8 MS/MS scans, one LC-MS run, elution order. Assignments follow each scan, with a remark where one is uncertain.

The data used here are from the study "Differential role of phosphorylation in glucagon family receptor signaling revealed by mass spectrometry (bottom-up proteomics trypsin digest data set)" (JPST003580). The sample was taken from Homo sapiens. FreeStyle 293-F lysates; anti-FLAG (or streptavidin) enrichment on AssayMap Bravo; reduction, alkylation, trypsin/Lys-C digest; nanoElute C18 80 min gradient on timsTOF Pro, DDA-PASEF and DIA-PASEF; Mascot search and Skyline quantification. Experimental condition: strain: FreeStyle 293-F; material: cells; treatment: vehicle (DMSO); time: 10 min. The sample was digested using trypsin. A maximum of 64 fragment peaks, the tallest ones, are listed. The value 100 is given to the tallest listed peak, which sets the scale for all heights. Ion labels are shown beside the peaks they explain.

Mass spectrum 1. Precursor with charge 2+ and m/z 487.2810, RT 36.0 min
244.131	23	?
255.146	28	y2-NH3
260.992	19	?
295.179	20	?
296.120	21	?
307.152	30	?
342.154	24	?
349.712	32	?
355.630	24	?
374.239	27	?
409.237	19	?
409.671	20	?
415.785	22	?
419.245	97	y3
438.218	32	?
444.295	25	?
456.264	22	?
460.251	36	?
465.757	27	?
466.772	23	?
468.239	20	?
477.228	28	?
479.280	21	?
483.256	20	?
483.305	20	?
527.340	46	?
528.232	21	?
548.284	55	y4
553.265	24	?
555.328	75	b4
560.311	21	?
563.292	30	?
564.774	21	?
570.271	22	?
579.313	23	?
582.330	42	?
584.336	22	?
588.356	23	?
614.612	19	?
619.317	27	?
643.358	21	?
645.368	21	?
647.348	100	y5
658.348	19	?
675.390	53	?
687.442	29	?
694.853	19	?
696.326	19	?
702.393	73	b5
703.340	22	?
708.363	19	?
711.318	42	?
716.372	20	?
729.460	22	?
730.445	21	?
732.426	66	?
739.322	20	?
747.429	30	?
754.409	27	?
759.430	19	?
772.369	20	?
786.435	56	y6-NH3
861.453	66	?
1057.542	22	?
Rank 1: [Carbamidomethyl]-LRVEFPR (uncertain)
Precursor neutral mass: 972.547 Da

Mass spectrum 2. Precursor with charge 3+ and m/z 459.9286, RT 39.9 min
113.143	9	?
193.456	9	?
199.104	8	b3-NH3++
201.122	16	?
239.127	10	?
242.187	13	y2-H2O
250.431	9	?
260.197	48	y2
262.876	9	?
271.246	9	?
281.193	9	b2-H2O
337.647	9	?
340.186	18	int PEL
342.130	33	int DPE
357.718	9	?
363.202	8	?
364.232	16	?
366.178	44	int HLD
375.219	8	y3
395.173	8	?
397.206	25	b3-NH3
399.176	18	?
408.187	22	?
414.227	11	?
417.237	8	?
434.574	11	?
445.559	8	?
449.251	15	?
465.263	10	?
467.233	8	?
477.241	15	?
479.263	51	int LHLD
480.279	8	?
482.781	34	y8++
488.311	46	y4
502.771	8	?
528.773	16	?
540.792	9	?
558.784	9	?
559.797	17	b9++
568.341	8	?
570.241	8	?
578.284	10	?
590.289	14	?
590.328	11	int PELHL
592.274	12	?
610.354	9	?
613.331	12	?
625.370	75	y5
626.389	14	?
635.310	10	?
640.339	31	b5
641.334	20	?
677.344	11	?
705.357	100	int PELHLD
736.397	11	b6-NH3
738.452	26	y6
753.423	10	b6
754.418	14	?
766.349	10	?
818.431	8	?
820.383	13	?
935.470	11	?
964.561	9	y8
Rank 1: [Carbamidomethyl]-KLDPELHLDIK (favoured)
Precursor neutral mass: 1376.764 Da

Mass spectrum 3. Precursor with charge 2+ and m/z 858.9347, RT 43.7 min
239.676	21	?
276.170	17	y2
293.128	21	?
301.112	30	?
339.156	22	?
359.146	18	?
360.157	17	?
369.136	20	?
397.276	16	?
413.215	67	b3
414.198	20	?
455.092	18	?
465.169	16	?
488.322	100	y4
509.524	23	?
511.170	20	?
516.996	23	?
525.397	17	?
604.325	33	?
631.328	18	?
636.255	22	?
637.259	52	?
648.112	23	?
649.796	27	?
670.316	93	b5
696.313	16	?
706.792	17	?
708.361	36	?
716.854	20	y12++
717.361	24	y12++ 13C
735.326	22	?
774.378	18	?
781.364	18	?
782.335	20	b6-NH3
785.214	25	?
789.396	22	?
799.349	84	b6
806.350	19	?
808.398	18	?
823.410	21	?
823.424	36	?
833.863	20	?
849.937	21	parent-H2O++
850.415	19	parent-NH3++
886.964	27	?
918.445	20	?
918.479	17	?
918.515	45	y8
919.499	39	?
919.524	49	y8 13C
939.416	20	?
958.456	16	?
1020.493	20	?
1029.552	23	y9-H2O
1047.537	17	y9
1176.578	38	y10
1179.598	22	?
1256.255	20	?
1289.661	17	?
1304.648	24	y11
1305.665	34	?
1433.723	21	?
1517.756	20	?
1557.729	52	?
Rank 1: [Carbamidomethyl]-INQQEEPGFEVITR (favoured)
Precursor neutral mass: 1715.855 Da

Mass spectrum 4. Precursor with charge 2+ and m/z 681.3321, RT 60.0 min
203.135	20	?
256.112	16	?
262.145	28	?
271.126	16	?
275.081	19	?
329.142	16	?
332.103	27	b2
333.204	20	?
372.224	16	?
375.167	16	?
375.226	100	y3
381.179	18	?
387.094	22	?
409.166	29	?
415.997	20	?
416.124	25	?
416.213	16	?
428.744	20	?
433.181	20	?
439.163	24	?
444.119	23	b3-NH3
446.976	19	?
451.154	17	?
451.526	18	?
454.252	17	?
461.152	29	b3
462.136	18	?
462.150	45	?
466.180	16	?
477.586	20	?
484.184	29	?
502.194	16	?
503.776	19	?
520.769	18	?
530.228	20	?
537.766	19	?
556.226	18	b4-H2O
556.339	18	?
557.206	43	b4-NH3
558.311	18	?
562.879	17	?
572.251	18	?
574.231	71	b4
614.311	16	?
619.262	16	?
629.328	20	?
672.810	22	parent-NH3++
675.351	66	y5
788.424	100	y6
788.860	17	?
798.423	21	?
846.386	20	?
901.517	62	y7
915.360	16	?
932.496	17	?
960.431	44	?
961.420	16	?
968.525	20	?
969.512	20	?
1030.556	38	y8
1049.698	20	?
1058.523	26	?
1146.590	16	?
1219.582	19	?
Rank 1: [Carbamidomethyl]-C[Carbamidomethyl]NEIINWLDK (favoured)
Precursor neutral mass: 1360.650 Da

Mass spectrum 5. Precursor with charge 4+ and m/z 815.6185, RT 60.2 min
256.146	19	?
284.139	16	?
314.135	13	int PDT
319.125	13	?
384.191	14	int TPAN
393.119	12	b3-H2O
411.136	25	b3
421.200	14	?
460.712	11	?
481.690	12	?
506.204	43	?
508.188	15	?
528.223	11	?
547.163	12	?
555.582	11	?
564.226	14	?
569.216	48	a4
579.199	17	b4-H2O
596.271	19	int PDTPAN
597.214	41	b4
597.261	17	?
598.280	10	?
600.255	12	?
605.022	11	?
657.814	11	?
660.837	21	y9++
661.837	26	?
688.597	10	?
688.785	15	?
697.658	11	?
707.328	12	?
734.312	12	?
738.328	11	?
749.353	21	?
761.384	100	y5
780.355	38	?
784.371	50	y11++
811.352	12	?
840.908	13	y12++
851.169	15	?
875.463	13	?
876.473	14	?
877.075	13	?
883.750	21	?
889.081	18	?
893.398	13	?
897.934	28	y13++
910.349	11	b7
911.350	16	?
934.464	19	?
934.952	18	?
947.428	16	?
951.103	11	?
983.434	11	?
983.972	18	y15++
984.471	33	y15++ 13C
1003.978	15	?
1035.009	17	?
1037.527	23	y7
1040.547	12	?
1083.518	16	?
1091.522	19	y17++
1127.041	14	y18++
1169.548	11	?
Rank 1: YSC[Carbamidomethyl]WPDTPANTTANISC[Carbamidomethyl]PWYLPWH[Carbamidomethyl]HK (outside chance); else YSC[Carbamidomethyl]WPDTPANTTANISC[Carbamidomethyl]PWYLPWHH[Carbamidomethyl]K (outside chance)
Precursor neutral mass: 3258.445 Da

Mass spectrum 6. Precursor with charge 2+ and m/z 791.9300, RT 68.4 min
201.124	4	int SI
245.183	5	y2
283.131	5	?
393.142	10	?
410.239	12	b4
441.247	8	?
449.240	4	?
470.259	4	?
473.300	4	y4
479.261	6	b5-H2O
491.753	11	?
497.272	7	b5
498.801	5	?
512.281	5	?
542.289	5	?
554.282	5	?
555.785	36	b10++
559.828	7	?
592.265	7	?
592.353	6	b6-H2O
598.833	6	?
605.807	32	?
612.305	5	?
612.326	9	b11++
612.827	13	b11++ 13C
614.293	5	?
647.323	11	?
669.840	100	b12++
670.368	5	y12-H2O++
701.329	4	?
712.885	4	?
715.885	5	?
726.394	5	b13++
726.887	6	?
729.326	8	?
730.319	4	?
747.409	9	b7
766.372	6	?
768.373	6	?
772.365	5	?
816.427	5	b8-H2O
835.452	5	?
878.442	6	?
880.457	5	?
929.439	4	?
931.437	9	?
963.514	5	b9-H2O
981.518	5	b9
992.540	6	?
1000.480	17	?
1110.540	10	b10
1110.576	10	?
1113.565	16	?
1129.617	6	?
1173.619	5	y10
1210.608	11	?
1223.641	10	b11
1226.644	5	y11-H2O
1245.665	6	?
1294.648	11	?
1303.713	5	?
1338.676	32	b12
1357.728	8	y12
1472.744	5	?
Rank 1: [Carbamidomethyl]-APIASIHSFELDLL (favoured)
Precursor neutral mass: 1581.845 Da

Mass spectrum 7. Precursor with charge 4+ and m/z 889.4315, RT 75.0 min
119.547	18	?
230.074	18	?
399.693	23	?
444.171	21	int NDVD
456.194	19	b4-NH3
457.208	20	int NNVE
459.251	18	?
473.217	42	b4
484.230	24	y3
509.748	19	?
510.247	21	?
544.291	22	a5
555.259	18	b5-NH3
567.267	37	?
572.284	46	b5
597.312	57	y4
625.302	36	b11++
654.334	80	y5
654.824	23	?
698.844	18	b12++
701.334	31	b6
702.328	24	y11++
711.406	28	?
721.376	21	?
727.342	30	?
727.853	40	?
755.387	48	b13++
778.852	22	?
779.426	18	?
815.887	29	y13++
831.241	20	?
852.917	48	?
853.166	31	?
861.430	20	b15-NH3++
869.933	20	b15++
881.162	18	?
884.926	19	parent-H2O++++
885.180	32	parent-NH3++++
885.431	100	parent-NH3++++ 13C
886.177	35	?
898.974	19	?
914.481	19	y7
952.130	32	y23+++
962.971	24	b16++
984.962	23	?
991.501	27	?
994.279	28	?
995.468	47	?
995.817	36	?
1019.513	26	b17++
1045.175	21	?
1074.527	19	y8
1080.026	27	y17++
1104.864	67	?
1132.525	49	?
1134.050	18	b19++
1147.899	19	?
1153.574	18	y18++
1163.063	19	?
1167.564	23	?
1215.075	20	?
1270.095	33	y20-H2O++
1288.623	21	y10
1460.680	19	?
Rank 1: FPNNVEPVTNHFITQWLNDVDC[Carbamidomethyl]FLGLH[Carbamidomethyl]DR (uncertain); else FPNNVEPVTNHFITQWLNDVDC[Carbamidomethyl]FLGLHD[Carbamidomethyl]R (outside chance)
Precursor neutral mass: 3553.697 Da

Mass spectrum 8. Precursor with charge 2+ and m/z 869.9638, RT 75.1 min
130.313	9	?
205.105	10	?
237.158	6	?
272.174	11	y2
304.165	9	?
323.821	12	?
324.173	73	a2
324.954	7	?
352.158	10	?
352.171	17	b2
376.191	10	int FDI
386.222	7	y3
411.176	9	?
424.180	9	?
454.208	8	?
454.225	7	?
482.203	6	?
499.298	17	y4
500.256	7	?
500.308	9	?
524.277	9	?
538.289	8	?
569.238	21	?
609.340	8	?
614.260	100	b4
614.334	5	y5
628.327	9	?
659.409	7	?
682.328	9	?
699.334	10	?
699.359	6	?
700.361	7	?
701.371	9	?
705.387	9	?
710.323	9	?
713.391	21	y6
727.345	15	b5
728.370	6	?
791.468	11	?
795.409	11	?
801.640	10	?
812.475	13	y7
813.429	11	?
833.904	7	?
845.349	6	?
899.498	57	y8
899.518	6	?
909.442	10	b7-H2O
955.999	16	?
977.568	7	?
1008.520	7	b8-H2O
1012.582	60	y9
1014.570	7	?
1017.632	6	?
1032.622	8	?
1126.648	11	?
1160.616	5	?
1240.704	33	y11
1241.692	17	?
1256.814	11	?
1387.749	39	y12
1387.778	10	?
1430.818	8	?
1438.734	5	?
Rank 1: [Carbamidomethyl]-FFFDILSVVDLNPR (favoured)
Precursor neutral mass: 1737.913 Da